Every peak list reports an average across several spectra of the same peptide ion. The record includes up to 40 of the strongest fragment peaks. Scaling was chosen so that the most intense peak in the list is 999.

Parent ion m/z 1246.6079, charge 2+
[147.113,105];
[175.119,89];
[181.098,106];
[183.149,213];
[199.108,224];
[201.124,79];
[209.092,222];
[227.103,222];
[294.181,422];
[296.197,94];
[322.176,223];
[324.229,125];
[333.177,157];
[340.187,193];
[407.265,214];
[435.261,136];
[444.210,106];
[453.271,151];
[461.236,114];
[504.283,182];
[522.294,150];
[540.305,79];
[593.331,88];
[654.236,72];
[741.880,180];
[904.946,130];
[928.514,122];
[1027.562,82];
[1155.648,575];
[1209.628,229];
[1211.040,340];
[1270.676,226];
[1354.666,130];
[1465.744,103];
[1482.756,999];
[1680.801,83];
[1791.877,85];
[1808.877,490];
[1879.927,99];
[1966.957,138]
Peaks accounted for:
m/z 1482.756: y14
m/z 1155.648: y11
m/z 1808.877: y17
m/z 1270.676: y12
m/z 199.108: a2
m/z 322.176: b3-H2O
m/z 209.092: b2-H2O
m/z 227.103: b2
m/z 340.187: b3
m/z 741.880: y14^2
m/z 333.177: y3
m/z 453.271: b4
m/z 435.261: b4-H2O
m/z 904.946: y17^2
m/z 324.229: internal PIL
m/z 928.514: y9
m/z 461.236: y4
m/z 444.210: y4-NH3
m/z 147.113: y1
m/z 1879.927: y18
m/z 201.124: internal LS
m/z 654.236: internal PNDPDD
Peptide call: EPILC(cam)APNDPDDARPLSAVQGEK 0.75; alternatively EPIIC(cam)APNDPDDARPLSAVQGEK 0.20

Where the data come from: Species sampled: Escherichia coli. Ions fragmented via HCD.